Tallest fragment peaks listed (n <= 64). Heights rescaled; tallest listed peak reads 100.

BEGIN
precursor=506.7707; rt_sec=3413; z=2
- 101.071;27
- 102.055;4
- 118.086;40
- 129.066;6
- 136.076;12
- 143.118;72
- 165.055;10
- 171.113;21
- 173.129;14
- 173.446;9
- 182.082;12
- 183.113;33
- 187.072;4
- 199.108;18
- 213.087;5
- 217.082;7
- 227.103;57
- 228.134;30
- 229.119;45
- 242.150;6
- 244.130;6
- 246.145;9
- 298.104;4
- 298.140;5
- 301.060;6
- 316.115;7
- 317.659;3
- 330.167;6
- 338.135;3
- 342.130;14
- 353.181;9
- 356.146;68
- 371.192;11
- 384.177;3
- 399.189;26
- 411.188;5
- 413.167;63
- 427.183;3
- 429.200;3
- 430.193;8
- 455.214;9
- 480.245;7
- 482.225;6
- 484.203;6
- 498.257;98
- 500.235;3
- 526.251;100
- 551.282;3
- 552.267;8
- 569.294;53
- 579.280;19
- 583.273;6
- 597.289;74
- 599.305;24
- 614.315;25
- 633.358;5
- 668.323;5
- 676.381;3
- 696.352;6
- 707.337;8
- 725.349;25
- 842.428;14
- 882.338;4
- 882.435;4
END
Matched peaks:
m/z 526.251: b5
m/z 498.257: parent-NH3++
m/z 597.289: internal PEEGLA
m/z 143.118: a2
m/z 356.146: internal PEE
m/z 413.167: internal PEEG
m/z 229.119: y2-NH3
m/z 118.086: y1
m/z 228.134: y2-H2O
m/z 101.071: imm. Q
m/z 599.305: y6-NH3
m/z 171.113: b2
m/z 842.428: y8
m/z 371.192: internal EGLA
m/z 246.145: y2
m/z 455.214: internal VPEE
m/z 316.115: internal EEG
m/z 242.150: internal GLA
m/z 583.273: b6
m/z 696.352: b7
m/z 298.104: internal EEG-H2O
m/z 102.055: imm. E
m/z 338.135: internal PEE-H2O
m/z 429.200: internal EEGL
Best match: AVPEEGLAQV [99%]
Elemental formula: C44H73N11O16
Theoretical neutral mass: 1011.5237 Da
Precursor error: +3.1 ppm
Cleavages seen: 6 of 9
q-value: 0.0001
Source protein: Trinucleotide repeat-containing gene 18 protein (TNRC18, O15417)
Position in protein: 1273-1282
Organism: Homo sapiens
Neutral mass: 1011.527 Da
Order taken from the database: A1-V2, P3-E5

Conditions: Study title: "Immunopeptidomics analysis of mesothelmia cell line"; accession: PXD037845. The sample was taken from Homo sapiens. Digestion: none; peptides measured without protease treatment. Spectra from Orbitrap Fusion.